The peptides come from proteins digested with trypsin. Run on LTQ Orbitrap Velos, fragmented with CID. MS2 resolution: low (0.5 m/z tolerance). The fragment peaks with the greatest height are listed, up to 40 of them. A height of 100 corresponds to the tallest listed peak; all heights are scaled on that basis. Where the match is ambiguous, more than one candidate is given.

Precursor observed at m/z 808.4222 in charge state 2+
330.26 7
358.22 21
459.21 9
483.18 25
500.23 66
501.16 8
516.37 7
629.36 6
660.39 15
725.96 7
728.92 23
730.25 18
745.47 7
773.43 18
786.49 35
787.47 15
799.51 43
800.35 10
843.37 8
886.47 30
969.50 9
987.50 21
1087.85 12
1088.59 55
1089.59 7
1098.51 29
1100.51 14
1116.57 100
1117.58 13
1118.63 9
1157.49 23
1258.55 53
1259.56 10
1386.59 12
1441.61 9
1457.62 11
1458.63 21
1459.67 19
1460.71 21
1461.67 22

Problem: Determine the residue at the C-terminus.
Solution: Arginine, i.e. R.

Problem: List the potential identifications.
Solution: (tmt)-QTGGSLLTEPC(nem)R - 0.99

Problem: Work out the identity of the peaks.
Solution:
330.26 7 a1
358.22 21 b1
459.21 9 b2
483.18 25 y3-NH3
500.23 66 y3
501.16 8 y3 iso1
516.37 7 b3
629.36 6 y4
660.39 15 b5
725.96 7 ?
728.92 23 ?
730.25 18 y5
745.47 7 a6
773.43 18 b6
786.49 35 ?
787.47 15 ?
799.51 43 parent-H2O 2+
800.35 10 ?
843.37 8 y6
886.47 30 b7
969.50 9 b8-H2O
987.50 21 b8
1087.85 12 ?
1088.59 55 a9
1089.59 7 ?
1098.51 29 b9-H2O
1100.51 14 y9
1116.57 100 b9
1117.58 13 b9 iso1
1118.63 9 ?
1157.49 23 y10
1258.55 53 y11
1259.56 10 y11 iso1
1386.59 12 ?
1441.61 9 b11
1457.62 11 ?
1458.63 21 ?
1459.67 19 ?
1460.71 21 ?
1461.67 22 ?

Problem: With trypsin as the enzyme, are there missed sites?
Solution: Missed sites: 0.

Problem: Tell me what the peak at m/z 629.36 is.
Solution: The ion at m/z 629.36 is y4, corresponding to the last 4 residues (EPCR), charge 1+.

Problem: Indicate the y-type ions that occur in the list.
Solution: y3, y4, y5, y6, y9, y10 and y11.